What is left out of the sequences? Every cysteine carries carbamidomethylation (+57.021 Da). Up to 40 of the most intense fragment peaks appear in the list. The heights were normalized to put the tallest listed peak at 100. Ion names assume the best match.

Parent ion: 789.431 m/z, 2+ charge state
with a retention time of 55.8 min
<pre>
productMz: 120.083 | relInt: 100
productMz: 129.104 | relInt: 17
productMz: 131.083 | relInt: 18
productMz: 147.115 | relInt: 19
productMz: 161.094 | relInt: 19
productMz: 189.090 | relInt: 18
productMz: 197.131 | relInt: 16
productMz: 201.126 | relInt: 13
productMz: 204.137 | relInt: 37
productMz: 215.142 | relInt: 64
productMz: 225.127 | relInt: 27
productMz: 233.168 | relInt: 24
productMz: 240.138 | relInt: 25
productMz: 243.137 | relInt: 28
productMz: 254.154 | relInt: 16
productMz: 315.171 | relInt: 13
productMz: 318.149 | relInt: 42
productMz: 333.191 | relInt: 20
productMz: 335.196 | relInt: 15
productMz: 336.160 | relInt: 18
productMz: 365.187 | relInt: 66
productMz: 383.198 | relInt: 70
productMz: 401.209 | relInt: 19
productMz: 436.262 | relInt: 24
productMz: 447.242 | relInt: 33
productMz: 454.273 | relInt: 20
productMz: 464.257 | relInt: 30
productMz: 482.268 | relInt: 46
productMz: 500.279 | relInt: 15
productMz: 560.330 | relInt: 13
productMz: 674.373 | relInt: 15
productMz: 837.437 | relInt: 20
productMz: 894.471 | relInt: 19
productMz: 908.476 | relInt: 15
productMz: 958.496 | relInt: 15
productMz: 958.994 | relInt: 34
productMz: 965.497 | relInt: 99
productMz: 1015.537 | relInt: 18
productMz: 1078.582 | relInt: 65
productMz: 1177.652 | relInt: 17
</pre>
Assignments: 147.115 [y1 +K], 447.242 [y3 +NW], 560.330 [y4 +L], 674.373 [y5 +N], 837.437 [y6 +Y], 908.476 [y7 +A], 965.497 [y8 +G], 1078.582 [y9 +I], 1177.652 [y10 +V], 243.137 [b2 +EL], 401.209 [b4 +GT], 500.279 [b5 +V], 129.104 [y1-H2O], 225.127 [b2-H2O], 383.198 [b4-H2O], 482.268 [b5-H2O], 215.142 [a2], 201.126 [internal TV]
Best candidate: ELGTVIGAYNLNWK (0.99)
Modifications: none
Calculated monoisotopic mass: 1576.8249 Da
Matched intensity: 50%
Neutral mass: 1576.847 Da
Order taken from the database: E1-L2, G3-T4, N12-W13

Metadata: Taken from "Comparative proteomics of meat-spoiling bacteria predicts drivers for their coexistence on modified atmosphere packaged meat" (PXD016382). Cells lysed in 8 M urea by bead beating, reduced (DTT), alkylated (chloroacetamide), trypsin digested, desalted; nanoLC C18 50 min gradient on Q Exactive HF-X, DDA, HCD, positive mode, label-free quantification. Conditions of this sample: material: bacterial cells; medium: meat simulation medium; time: exponential growth phase. Proteins were cut into peptides with trypsin. Recorded with HCD fragmentation (instrument: Q Exactive HF-X).